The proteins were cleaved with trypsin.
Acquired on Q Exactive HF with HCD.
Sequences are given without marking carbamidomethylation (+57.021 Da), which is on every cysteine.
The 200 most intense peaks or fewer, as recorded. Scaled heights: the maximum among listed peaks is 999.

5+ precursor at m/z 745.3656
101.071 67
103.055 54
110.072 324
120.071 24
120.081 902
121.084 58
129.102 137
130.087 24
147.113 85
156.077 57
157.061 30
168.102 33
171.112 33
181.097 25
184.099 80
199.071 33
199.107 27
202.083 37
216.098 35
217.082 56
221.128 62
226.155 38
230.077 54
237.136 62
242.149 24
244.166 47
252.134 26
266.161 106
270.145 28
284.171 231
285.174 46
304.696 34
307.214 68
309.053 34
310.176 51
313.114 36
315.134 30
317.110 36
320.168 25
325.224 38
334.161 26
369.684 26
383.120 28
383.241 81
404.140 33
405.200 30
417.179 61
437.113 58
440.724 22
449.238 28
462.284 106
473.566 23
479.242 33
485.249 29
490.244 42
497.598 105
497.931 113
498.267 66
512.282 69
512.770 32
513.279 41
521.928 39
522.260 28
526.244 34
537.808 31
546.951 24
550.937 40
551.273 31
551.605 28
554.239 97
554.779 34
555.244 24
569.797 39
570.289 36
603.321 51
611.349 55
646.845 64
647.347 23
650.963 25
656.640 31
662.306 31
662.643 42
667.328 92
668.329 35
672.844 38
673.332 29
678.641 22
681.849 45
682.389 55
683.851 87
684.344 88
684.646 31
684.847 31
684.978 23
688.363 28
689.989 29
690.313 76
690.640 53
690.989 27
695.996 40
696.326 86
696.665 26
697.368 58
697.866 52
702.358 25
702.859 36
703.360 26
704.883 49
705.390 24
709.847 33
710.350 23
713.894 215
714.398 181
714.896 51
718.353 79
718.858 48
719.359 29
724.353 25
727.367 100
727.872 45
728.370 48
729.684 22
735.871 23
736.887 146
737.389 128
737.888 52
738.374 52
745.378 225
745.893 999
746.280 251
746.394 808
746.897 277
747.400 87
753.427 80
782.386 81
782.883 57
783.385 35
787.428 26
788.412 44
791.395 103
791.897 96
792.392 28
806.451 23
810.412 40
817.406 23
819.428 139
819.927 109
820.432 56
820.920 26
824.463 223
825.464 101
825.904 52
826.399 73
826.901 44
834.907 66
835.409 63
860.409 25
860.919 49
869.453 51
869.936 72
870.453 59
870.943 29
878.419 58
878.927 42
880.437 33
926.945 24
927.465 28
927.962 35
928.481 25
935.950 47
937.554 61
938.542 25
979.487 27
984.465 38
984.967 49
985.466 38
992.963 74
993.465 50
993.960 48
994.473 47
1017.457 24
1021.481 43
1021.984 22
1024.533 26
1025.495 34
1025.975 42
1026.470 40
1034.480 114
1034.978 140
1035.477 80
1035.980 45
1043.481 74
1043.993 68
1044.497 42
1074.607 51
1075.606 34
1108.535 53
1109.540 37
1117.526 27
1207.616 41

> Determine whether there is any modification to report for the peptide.
Yes, succinylation on K11 and oxidation on M23.

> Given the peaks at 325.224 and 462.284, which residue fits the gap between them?
Delta = 137.060; match: histidine (H) (residue mass 137.059).

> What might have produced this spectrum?
KPVHPNDHVNK(succ)SQSSNDTFPTAM(ox)HIAAAVEVHK
ID confidence: 99%

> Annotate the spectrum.
* 147.113 = y(1)
* 284.171 = y(2)
* 383.241 = y(3)
* 512.282 = y(4)
* 611.349 = y(5)
* 682.389 = y(6)
* 753.427 = y(7)
* 824.463 = y(8)
* 937.554 = y(9)
* 1074.607 = y(10)
* 537.808 = y(10)++
* 646.845 = y(12)++
* 697.368 = y(13)++
* 497.598 = y(14)+++
* 819.428 = y(15)++
* 927.465 = y(17)++
* 226.155 = b(2)
* 325.224 = b(3)
* 462.284 = b(4)
* 788.412 = b(7)
* 1024.533 = b(9)
* 512.770 = b(9)++
* 569.797 = b(10)++
* 683.851 = b(11)++
* 727.367 = b(12)++
* 485.249 = b(12)+++
* 791.395 = b(13)++
* 834.907 = b(14)++
* 878.419 = b(15)++
* 992.963 = b(17)++
* 662.306 = b(17)+++
* 1043.481 = b(18)++
* 695.996 = b(18)+++
* 129.102 = y(1)-H2O
* 130.087 = y(1)-NH3
* 266.161 = y(2)-H2O
* 806.451 = y(8)-H2O
* 688.363 = y(13)-H2O++
* 736.887 = y(14)-H2O++
* 787.428 = y(15)-CH4SO++
* 810.412 = y(15)-H2O++
* 307.214 = b(3)-H2O
* 718.353 = b(12)-H2O++
* 782.386 = b(13)-H2O++
* 825.904 = b(14)-H2O++
* 826.399 = b(14)-NH3++
* 926.945 = b(16)-NH3++
* 1034.480 = b(18)-H2O++
* 171.112 = int AV
* 181.097 = int PT-H2O
* 199.071 = int DT-H2O
* 199.107 = int PT
* 202.083 = int SN
* 216.098 = int SQ
* 217.082 = int DT
* 230.077 = int ND
* 237.136 = int VH
* 242.149 = int AAV
* 252.134 = int PTA-H2O
* 270.145 = int PTA
* 317.110 = int SND
* 404.140 = int SSND
* 417.179 = int PTAM(ox)
* 554.239 = int PTAM(ox)H
* 667.328 = int PTAM(ox)HI
* 101.071 = immonium Q
* 110.072 = immonium H
* 120.081 = immonium F
* 121.084 = immonium F iso1
* 285.174 = y(2) iso1
* 497.931 = y(14)+++ iso1
* 498.267 = y(14)+++ iso2
* 555.244 = int PTAM(ox)H iso1
* 647.347 = y(12)++ iso1
* 662.643 = b(17)+++ iso1
* 668.329 = int PTAM(ox)HI iso1
* 696.326 = b(18)+++ iso1
* 696.665 = b(18)+++ iso2
* 697.866 = y(13)++ iso1
* 718.858 = b(12)-H2O++ iso1
* 719.359 = b(12)-H2O++ iso2
* 727.872 = b(12)++ iso1
* 728.370 = b(12)++ iso2
* 737.389 = y(14)-H2O++ iso1
* 737.888 = y(14)-H2O++ iso2
* 782.883 = b(13)-H2O++ iso1
* 783.385 = b(13)-H2O++ iso2
* 791.897 = b(13)++ iso1
* 792.392 = b(13)++ iso2
* 819.927 = y(15)++ iso1
* 820.432 = y(15)++ iso2
* 825.464 = y(8) iso1
* 826.901 = b(14)-NH3++ iso1
* 835.409 = b(14)++ iso1
* 878.927 = b(15)++ iso1
* 927.962 = y(17)++ iso1
* 993.465 = b(17)++ iso1
* 993.960 = b(17)++ iso2
* 1034.978 = b(18)-H2O++ iso1
* 1035.477 = b(18)-H2O++ iso2
* 1035.980 = b(18)-H2O++ iso3
* 1075.606 = y(10) iso1

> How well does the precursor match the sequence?
The deviation from the calculated m/z of 745.3654 is +0.2 ppm.

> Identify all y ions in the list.
y1, y2, y3, y4, y5, y6, y7, y8, y9, y10, y12, y13, y14, y15 and y17.

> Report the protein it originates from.
Fumarate hydratase, mitochondrial (Fh, P97807), residues 170 to 202.